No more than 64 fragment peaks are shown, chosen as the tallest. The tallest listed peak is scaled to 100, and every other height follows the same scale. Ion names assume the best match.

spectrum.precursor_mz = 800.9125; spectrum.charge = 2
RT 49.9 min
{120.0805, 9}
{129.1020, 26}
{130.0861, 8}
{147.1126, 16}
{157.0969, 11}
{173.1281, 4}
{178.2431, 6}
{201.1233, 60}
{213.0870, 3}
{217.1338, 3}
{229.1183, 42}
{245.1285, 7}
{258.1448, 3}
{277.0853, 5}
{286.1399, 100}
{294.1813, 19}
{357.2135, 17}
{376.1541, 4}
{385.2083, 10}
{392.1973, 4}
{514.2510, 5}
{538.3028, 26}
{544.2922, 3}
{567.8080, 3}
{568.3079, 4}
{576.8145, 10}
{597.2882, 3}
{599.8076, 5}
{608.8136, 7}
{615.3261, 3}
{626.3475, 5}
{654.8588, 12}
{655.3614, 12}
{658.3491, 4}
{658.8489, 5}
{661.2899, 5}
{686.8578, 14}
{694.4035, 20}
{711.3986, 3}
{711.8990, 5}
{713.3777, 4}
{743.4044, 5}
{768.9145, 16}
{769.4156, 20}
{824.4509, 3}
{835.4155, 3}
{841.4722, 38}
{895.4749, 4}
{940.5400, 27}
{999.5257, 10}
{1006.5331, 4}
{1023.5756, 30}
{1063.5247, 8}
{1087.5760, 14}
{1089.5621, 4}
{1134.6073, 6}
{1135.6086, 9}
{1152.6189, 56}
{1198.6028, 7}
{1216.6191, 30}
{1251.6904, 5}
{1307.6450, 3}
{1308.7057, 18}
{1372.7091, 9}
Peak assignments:
147.11	y1
294.18	y2
538.30	y4
694.40	y5
841.47	y6
940.54	y7
1087.58	y8
544.29	y8^2
1216.62	y9
608.81	y9^2
658.35	y10^2
1372.71	y11
686.86	y11^2
743.40	y12^2
229.12	b2
286.14	b3
385.21	b4
514.25	b5
661.29	b6
1063.52	b9
1307.65	b11
129.10	y1-H2O
130.09	y1-NH3
824.45	y6-NH3
1023.58	y8-CH4SO
1152.62	y9-CH4SO
1198.60	y9-H2O
576.81	y9-CH4SO^2
599.81	y9-H2O^2
1251.69	y10-CH4SO
626.35	y10-CH4SO^2
1308.71	y11-CH4SO
654.86	y11-CH4SO^2
711.40	y12-CH4SO^2
597.29	b6-CH4SO
999.53	b9-CH4SO
201.12	a2
258.14	a3
357.21	a4
768.91	prec-CH4SO^2
157.10	GV internal
217.13	PF-CO internal
245.13	PF internal
277.09	EM(ox) internal
376.15	VEM(ox) internal
392.20	PFF internal
120.08	F immonium
655.36	y11-CH4SO^2 13C
658.85	y10^2 13C
769.42	prec-CH4SO^2 13C
Best candidate: DLGVEM(ox)VFRPFFK, probability 0.99
Monoisotopic mass: 1599.8119 Da | Bonds covered: 11 of 12 | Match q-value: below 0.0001 | Precursor neutral mass: 1599.810 Da

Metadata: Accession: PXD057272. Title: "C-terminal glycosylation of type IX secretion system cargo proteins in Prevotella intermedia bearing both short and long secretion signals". Sample species: Prevotella intermedia ATCC 25611 = DSM 20706. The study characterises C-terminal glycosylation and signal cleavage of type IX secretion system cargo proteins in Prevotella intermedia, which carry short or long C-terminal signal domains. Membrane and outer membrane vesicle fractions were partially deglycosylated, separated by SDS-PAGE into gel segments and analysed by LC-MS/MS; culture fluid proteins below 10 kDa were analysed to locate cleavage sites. Digested with trypsin. Measured on Orbitrap Fusion Lumos.